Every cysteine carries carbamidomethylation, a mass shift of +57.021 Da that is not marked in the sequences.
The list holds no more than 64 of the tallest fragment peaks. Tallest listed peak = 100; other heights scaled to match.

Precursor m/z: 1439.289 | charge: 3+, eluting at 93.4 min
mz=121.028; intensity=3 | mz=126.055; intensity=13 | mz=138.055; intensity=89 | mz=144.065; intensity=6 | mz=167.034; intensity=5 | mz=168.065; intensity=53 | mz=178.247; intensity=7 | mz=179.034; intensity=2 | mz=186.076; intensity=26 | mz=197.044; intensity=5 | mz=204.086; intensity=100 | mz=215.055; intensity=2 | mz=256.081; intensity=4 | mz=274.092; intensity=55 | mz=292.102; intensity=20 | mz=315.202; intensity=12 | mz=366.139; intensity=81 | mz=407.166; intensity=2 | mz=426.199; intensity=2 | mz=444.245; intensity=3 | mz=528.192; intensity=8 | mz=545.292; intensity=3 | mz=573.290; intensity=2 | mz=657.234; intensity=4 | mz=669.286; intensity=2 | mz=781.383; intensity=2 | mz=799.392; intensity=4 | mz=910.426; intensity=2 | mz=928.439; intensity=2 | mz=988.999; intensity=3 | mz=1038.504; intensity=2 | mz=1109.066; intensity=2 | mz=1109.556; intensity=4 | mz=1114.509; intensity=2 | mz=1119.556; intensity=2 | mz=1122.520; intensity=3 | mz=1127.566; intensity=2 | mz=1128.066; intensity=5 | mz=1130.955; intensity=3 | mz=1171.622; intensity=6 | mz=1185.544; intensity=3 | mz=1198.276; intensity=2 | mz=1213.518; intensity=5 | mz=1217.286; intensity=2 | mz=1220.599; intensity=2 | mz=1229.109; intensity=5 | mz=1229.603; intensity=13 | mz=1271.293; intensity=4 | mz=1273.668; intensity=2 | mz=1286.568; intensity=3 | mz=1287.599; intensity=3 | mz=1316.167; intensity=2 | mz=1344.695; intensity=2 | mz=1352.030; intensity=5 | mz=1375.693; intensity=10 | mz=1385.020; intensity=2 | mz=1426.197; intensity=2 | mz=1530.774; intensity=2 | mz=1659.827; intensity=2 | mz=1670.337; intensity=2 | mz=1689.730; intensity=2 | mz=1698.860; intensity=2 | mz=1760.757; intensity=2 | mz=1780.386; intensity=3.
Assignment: ADGTVNQIEGEATPVNLTEPAK plus an N-glycan near 2061 Da; its composition is open, taking the precursor as the M+1 isotope peak
Match confidence: 90%
Fragment assignments:
138.055 → ox HexNAc fragment
144.065 → ox HexNAc fragment
168.065 → ox HexNAc-2H2O
186.076 → ox HexNAc-H2O
204.086 → ox HexNAc
315.202 → y3
366.139 → ox HexHexNAc
426.199 → b5-H2O
444.245 → y4
528.192 → ox Hex2HexNAc
545.292 → y5
669.286 → b7-NH3
781.383 → b8-H2O
799.392 → b8
910.426 → b9-H2O
928.439 → b9
1114.509 → b11
1127.566 → Y0++
1128.066 → Y0++ M+1
1185.544 → b12
1229.109 → Y1++
1229.603 → Y1++ M+1
1286.568 → b13

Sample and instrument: Biological source: Homo sapiens. Proteins were proteolysed with trypsin. MS2 spectra: HCD, acquired on Orbitrap Fusion Lumos.